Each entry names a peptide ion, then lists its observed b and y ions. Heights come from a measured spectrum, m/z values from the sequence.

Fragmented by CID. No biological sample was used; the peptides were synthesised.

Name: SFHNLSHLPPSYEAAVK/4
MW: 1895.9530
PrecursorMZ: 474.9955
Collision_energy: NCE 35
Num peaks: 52
147.113 5 y1
159.113 1 y3^2
186.587 1 b3^2
194.631 6 y4^2
235.108 5 b2
246.181 8 y2
259.153 2 y5^2
275.133 1 b7^3
300.150 1 b5^2
312.828 2 b8^3
317.218 27 y3
340.684 19 y6^2
343.666 2 b6^2
345.179 4 b9^3
372.167 2 b3
377.530 5 b10^3
384.200 1 y7^2
388.255 100 y4
404.552 1 y11^3
406.540 16 b11^3
412.196 18 b7^2
433.563 1 y12^3
460.895 12 b12^3
468.738 18 b8^2
481.253 1 y9^2
486.210 2 b4
503.909 40 b13^3
509.272 2 y14^3
517.264 71 b9^2
517.298 71 y5
527.588 18 b14^3
537.795 2 y10^2
551.267 13 b15^3
554.958 4 y15^3
584.290 5 b16^3
599.294 2 b5
606.325 1 y11^2
609.307 58 b11^2
680.361 15 y6
686.326 2 b6
690.838 28 b12^2
706.383 1 y13^2
755.360 12 b13^2
763.404 1 y14^2
767.393 2 y7
790.878 2 b14^2
823.385 1 b7
831.934 1 y15^2
864.446 1 y8
936.469 4 b8
1033.521 1 b9
1217.606 1 b11

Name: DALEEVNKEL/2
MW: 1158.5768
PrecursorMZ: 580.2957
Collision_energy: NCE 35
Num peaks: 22
187.071 6 b2
261.145 5 y2
300.155 7 b3
301.679 1 y5^2
366.200 1 y6^2
389.239 4 y3
429.198 6 b4
430.722 1 y7^2
450.227 13 b8^2
487.264 7 y8^2
503.282 13 y4
514.748 100 b9^2
522.782 27 y9^2
558.241 10 b5
602.351 6 y5
657.309 15 b6
731.393 10 y6
771.352 7 b7
860.436 11 y7
899.447 31 b8
973.520 2 y8
1028.490 71 b9

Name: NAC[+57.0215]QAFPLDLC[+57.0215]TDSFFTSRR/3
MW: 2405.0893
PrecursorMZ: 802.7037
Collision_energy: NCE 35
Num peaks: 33
260.154 1 y4^2
331.220 1 y2
346.118 9 b3
407.222 1 y6^2
418.252 4 y3
450.738 2 y7^2
474.177 3 b4
508.251 1 y8^2
519.300 2 y4
545.214 12 b5
666.368 3 y5
692.282 11 b6
695.333 11 y11^2
752.846 7 y12^2
789.335 2 b7
809.388 1 y13^2
813.437 1 y6
857.914 98 y14^2
900.469 2 y7
902.419 1 b8
931.449 100 y15^2
966.967 75 y16^2
1015.496 1 y8
1030.997 29 y17^2
1111.012 45 y18^2
1116.496 2 b19^2
1116.543 2 y9
1130.530 1 b10
1146.530 2 y19^2
1290.561 2 b11
1506.635 1 b13
1593.667 1 b14
1714.822 1 y14

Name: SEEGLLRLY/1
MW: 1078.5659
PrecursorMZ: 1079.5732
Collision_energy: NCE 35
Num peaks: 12
346.124 1 b3
403.146 1 b4
451.266 3 y3
516.230 4 b5
564.350 2 y4
629.314 3 b6
677.434 2 y5
734.456 100 y6
785.415 51 b7
863.499 94 y7
898.499 30 b8
992.541 2 y8